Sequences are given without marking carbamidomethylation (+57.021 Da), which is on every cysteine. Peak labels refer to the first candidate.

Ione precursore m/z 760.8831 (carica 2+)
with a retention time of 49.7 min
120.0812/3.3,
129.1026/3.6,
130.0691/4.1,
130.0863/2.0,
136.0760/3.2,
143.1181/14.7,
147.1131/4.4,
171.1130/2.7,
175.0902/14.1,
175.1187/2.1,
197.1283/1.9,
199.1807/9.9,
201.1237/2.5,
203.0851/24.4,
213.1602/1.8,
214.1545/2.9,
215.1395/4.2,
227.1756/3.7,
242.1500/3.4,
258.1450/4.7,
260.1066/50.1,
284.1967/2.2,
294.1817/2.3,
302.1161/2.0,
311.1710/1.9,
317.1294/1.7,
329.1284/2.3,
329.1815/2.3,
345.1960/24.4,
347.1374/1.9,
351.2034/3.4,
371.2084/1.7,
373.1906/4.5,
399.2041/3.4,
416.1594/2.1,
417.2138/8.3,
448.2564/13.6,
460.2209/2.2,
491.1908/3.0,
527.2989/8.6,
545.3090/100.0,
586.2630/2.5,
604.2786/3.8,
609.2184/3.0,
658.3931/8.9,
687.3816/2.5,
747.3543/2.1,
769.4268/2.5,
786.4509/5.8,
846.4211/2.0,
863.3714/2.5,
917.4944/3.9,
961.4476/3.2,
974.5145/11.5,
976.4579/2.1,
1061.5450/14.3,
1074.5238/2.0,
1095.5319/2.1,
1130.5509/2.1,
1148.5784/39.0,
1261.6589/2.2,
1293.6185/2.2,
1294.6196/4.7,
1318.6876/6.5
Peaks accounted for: y1 at 147.11 | y2 at 294.18 | y3 at 351.20 | y4 at 448.26 | y5 at 545.31 | y6 at 658.39 | y7 at 786.45 | y8 at 917.49 | y9 at 974.51 | y10 at 1061.55 | y11 at 1148.58 | y12 at 1261.66 | y13 at 1318.69 | b2 at 203.09 | b3 at 260.11 | b4 at 373.19 | b5 at 460.22 | b7 at 604.28 | b9 at 863.37 | b10 at 976.46 | y1-H2O at 129.10 | y1-NH3 at 130.09 | y7-NH3 at 769.43 | b7-H2O at 586.26 | a2 at 175.09 | a4 at 345.20 | int(GI-CO) at 143.12 | int(GI) at 171.11 | int(IS) at 201.12 | int(QL-CO) at 214.15 | int(QL) at 242.15 | int(GIS) at 258.15 | int(GMQ) at 317.13 | int(AGIS) at 329.18 | int(PPGF) at 399.20 | immonium F at 120.08
Assignment: MAGISSGMQLPPGFK (prob. 99%)
Mods: none
Formula: C67H109N17O19S2
Calculated mass: 1519.7527 Da
Error: -0.7 ppm
Intensity explained: 81%
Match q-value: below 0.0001
Precursor neutral mass: 1519.752 Da

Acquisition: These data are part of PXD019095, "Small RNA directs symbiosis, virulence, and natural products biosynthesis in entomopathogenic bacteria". Source species: Photorhabdus laumondii. Cell pellets lysed in deoxycholate buffer, reduced with TCEP, alkylated with chloroacetamide, trypsin digested, desalted on C18 spin columns; nanoLC C18 30 min gradient on Q Exactive Plus, label-free quantification. Enzyme: trypsin.